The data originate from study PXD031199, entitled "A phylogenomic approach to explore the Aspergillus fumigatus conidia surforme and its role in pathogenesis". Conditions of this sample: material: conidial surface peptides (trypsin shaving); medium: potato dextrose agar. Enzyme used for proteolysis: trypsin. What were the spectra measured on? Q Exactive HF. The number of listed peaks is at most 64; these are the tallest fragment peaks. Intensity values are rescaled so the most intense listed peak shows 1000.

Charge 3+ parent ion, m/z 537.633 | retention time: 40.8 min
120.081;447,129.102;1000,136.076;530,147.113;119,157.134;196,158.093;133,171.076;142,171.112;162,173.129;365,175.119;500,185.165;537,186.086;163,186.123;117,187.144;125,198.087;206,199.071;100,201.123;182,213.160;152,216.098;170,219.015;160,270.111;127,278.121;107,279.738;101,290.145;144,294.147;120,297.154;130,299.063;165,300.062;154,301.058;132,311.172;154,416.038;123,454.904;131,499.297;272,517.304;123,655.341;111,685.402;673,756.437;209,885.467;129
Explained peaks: 175.119 = y1 +R; 290.145 = y2 +D; 517.304 = y4 +KV; 685.402 = y6 +PA; 756.437 = y7 +A; 885.467 = y8 +E; 213.160 = b2 +LV; 158.093 = y1-NH3; 499.297 = y4-H2O; 185.165 = a2
Likeliest peptide: LVQSLANEAPAKVDR
Est. probability: 0.99
Alternatives: -
Modified residues: none
Monoisotopic mass: 1609.8788 Da
Matched intensity: 33%
Backbone bonds with an ion: 7 of 14
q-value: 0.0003
Order not fixed by the main ion series: L1-V2, Q3-N7, P10-A11, K12-V13